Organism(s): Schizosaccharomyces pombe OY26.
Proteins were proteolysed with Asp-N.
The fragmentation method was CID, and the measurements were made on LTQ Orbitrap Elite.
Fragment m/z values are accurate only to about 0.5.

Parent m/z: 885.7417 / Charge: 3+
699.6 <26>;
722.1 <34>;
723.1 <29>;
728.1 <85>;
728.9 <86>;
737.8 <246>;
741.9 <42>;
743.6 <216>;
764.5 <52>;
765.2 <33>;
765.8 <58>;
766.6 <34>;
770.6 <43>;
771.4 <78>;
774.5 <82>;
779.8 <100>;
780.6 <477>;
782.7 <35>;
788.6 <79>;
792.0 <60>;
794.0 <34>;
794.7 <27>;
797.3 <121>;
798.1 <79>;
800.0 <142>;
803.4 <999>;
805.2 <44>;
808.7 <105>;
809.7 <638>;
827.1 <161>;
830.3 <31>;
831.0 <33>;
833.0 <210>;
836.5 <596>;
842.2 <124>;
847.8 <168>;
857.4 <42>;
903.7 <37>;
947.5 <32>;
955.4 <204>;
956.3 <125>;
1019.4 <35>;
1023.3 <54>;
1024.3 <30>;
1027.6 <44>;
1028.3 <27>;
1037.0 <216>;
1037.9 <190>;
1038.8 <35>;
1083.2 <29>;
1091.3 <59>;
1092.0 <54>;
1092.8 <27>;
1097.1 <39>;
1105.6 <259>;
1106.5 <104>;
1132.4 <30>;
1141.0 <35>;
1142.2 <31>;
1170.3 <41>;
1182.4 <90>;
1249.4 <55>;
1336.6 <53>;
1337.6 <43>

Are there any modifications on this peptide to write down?
No, nothing to report.

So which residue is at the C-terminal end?
Leucine or isoleucine, i.e. L/I.

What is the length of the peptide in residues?
23 residues long.

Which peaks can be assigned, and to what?
m/z 1182.4: y10
m/z 1027.6: y17++
m/z 1141.0: y19++
m/z 847.8: y22+++
m/z 1336.6: b12
m/z 809.7: b15++
m/z 955.4: b17++
m/z 1037.0: b18++
m/z 1105.6: b19++
m/z 842.2: b22+++
m/z 737.8: b13++ or b19+++
m/z 1337.6: b12 iso1

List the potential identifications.
DAGMNIVRMNFSHGSYEYHQSVI [secure]

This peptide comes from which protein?
Pyruvate kinase (pyk1, Q10208), residues 49 to 71.

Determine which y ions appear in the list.
y10, y17, y19 and y22.

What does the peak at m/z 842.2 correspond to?
You are looking at b22+++ at m/z 842.2, which corresponds to the first 22 residues (DAGMNIVRMNFSHGSYEYHQSV), charge 3+.